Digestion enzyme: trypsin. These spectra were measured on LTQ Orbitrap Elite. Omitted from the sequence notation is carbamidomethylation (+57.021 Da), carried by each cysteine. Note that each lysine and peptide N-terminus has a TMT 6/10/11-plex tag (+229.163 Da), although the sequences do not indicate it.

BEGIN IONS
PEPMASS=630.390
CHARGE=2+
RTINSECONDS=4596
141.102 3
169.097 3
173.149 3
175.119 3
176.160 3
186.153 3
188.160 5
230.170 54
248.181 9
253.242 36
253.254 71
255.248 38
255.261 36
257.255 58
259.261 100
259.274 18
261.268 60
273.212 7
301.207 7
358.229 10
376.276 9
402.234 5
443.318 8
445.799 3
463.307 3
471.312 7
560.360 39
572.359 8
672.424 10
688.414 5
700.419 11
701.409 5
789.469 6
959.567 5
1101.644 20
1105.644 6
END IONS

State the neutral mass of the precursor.
That works out to 1258.765 Da: (m/z − 1.00728) × 2.

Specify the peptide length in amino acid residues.
Number of residues: 9.

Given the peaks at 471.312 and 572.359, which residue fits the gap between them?
With a residue mass of 101.048, threonine (T) matches the gap of 101.047.

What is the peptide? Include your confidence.
AGLTGAPSK
Posterior probability: 99%
Close rivals: none close

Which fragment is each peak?
ion	m/z
y1 +K	376.28
y2 +S	463.31
y3 +P	560.36
y5 +GA	688.41
y6 +T	789.47
y8 +GL	959.57
b1 +A	301.21
b2 +G	358.23
b3 +L	471.31
b4 +T	572.36
b6 +GA	700.42
a1	273.21
a3	443.32
a6	672.42
tag ion	230.17